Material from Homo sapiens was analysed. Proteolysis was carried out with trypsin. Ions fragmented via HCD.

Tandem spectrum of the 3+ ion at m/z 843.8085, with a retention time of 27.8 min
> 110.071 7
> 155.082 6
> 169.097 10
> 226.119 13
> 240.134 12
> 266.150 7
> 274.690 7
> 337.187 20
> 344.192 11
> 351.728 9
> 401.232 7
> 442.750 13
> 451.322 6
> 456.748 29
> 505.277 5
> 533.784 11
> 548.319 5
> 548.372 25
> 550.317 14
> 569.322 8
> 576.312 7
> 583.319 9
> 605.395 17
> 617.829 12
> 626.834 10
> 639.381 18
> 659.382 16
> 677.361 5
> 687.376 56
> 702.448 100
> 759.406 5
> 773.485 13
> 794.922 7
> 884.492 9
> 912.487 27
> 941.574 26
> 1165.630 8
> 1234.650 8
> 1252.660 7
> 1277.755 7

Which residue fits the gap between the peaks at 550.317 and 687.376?
Peak-to-peak difference 137.059; matches histidine (H), residue mass 137.059.

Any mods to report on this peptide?
The answer is yes: a TMTpro tag on the N-terminus and a TMTpro tag on K21.

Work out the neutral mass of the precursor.
The neutral mass is 2528.404 Da, from (m/z − 1.00728) × 3.

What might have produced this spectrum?
(tmtpro)-GSTHPQPGVSPPAAPAAPGPK(tmtpro)
Match confidence: near certain, 99%

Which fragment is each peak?
Imm-H (110.071) | internal PG (155.082) | internal PA (169.097) | internal PQ (226.119) | internal PAA (240.134) | internal PPA (266.150) | y2^2 (274.690) | internal PPAA (337.187) | b4^2 (344.192) | y4^2 (351.728) | y1 (451.322) | b6^2 (456.748) | b7^2 (505.277) | b8^2 (533.784) | y2 (548.372) | b3 (550.317) | b9^2 (583.319) | y3 (605.395) | b10-18^2 (617.829) | b10^2 (626.834) | y11^2 (639.381) | a4 (659.382) | b4 (687.376) | y4 (702.448) | b13^2 (759.406) | y5 (773.485) | b14^2 (794.922) | a6 (884.492) | b6 (912.487) | y7 (941.574) | b9 (1165.630) | b10-18 (1234.650) | b10 (1252.660) | y11 (1277.755)

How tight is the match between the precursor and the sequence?
From the calculated m/z, 843.8072, an error of +1.6 ppm follows.